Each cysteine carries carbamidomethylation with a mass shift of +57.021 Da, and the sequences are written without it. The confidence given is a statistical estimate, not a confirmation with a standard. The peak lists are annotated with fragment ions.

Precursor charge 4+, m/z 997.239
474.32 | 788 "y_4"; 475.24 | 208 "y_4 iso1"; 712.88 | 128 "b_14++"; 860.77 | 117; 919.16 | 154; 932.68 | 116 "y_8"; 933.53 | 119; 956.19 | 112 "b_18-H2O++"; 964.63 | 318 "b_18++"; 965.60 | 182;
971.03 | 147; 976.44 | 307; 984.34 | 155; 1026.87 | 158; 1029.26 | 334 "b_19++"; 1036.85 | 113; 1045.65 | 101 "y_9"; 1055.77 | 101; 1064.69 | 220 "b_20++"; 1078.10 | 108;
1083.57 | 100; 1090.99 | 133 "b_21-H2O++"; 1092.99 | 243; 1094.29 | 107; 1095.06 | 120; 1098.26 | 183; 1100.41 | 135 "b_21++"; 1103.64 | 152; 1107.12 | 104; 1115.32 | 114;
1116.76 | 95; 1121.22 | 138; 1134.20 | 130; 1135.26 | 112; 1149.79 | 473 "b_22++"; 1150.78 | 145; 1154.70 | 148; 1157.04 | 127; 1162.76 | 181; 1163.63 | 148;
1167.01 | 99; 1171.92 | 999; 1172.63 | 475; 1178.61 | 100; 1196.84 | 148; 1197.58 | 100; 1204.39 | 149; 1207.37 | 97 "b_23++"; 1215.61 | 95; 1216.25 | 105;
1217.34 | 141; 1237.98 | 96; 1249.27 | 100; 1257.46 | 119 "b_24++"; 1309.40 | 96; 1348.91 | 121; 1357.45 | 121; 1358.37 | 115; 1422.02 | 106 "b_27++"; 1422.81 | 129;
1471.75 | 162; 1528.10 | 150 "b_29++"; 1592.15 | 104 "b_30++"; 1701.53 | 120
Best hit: LHGIPESSVSAVCSFEDIQAAVDTTVQVLQCGIPMAR - probable, 90%
Formula: C170H277N47O57S3; Cleavages seen: 13 of 36; Measured neutral mass: 3984.927 Da; Residues whose order the peaks leave open: L1-S14, F15-I18, T25-Q27, C31-I33, P34-R37

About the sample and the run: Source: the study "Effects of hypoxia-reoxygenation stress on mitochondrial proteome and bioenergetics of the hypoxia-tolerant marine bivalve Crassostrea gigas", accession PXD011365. The sample was sourced from Magallana gigas. Experimental condition: material: gill mitochondria; extract: phosphoprotein-enriched mitochondrial proteins. Digestion protease: trypsin. Low-resolution MS/MS; allow 0.5 m/z on fragment masses.